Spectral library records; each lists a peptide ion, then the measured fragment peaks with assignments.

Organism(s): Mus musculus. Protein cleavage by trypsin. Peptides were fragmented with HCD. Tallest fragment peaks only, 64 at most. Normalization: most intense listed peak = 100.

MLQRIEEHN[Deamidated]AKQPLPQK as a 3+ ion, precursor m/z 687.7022
mz:101.071; i:11; ann:imm Q / mz:104.053; i:14; ann:imm M
mz:110.072; i:62; ann:imm H / mz:115.087; i:21
mz:129.102; i:58; ann:y1-H2O / mz:130.086; i:18; ann:y1-NH3
mz:147.113; i:25; ann:y1 / mz:156.077; i:8
mz:172.115; i:11 / mz:183.149; i:12
mz:198.124; i:12; ann:internal QP-CO / mz:200.139; i:8; ann:internal AK
mz:201.123; i:6 / mz:205.097; i:8
mz:209.092; i:8 / mz:217.137; i:30; ann:a2
mz:222.124; i:9 / mz:226.119; i:65; ann:internal QP
mz:239.150; i:6 / mz:240.134; i:11
mz:244.129; i:8 / mz:253.093; i:10; ann:internal HN[Deamidated]
mz:257.161; i:13; ann:y2-H2O / mz:258.145; i:21; ann:y2-NH3
mz:275.171; i:12; ann:y2 / mz:337.187; i:21
mz:339.203; i:7; ann:internal QPL / mz:354.213; i:9; ann:y3-H2O
mz:355.197; i:7; ann:y3-NH3 / mz:372.224; i:100; ann:y3
mz:467.297; i:6; ann:y4-H2O / mz:505.265; i:13
mz:518.637; i:15 / mz:519.263; i:13; ann:b8^2
mz:528.269; i:13 / mz:529.292; i:15; ann:b4
mz:538.336; i:9 / mz:576.776; i:23; ann:b9^2
mz:582.361; i:28; ann:y5 / mz:587.316; i:6
mz:612.296; i:7; ann:b10^2 / mz:642.376; i:7; ann:b5
mz:667.338; i:7; ann:b11-H2O^2 / mz:676.343; i:7; ann:b11^2
mz:693.393; i:8; ann:y6-NH3 / mz:731.367; i:25; ann:b12-H2O^2
mz:740.372; i:10; ann:b12^2 / mz:743.423; i:7; ann:a6
mz:771.419; i:29; ann:b6 / mz:788.899; i:7; ann:b13^2
mz:831.945; i:6 / mz:836.934; i:8; ann:b14-NH3^2
mz:845.442; i:11; ann:b14^2 / mz:846.399; i:7
mz:872.466; i:18; ann:a7 / mz:900.460; i:58; ann:b7
mz:908.422; i:6 / mz:909.553; i:15; ann:y8
mz:1009.528; i:7; ann:a8 / mz:1024.579; i:7; ann:y9
mz:1037.519; i:19; ann:b8 / mz:1055.534; i:11
mz:1152.547; i:24; ann:b9 / mz:1223.586; i:10; ann:b10
Estimated probability: 99%

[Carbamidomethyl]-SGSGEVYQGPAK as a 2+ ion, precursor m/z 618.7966
mz:101.071; i:20; ann:imm Q / mz:102.055; i:21; ann:imm E
mz:110.072; i:17 / mz:117.066; i:38; ann:a1
mz:120.081; i:6 / mz:128.082; i:5
mz:129.066; i:14 / mz:129.103; i:100; ann:y1-H2O
mz:130.050; i:6 / mz:130.086; i:38; ann:y1-NH3
mz:133.043; i:6 / mz:136.076; i:32; ann:imm Y
mz:145.061; i:6; ann:b1 / mz:147.113; i:56; ann:y1
mz:148.060; i:25 / mz:155.081; i:9; ann:internal GP
mz:156.077; i:51 / mz:157.061; i:15
mz:159.092; i:14 / mz:169.098; i:5; ann:internal PA
mz:171.149; i:53 / mz:173.129; i:16
mz:174.088; i:6; ann:a2 / mz:181.098; i:5
mz:183.113; i:7 / mz:184.072; i:27; ann:b2-H2O
mz:185.056; i:9 / mz:187.072; i:14; ann:internal GE
mz:199.144; i:24 / mz:199.181; i:6
mz:201.123; i:8; ann:y2-NH3 / mz:202.082; i:29; ann:b2
mz:203.066; i:8 / mz:216.099; i:5
mz:218.150; i:13; ann:y2 / mz:226.082; i:7
mz:226.119; i:13; ann:internal GPA / mz:229.118; i:6; ann:internal EV
mz:240.134; i:7 / mz:258.145; i:17
mz:263.087; i:18 / mz:274.104; i:7; ann:internal SGE
mz:276.156; i:5 / mz:315.203; i:26; ann:y3
mz:316.129; i:6 / mz:328.126; i:6; ann:b4-H2O
mz:330.142; i:6 / mz:372.223; i:81; ann:y4
mz:396.877; i:7 / mz:412.146; i:7
mz:432.258; i:9 / mz:475.178; i:8; ann:b5
mz:483.255; i:23; ann:y5-NH3 / mz:500.282; i:14; ann:y5
mz:663.344; i:41; ann:y6 / mz:743.360; i:6
mz:762.416; i:39; ann:y7 / mz:787.392; i:8
mz:858.468; i:15 / mz:930.457; i:8; ann:y9-H2O
mz:932.452; i:15 / mz:948.475; i:16; ann:y9
mz:1035.506; i:20; ann:y10 / mz:1092.531; i:17; ann:y11
Estimated probability: 90%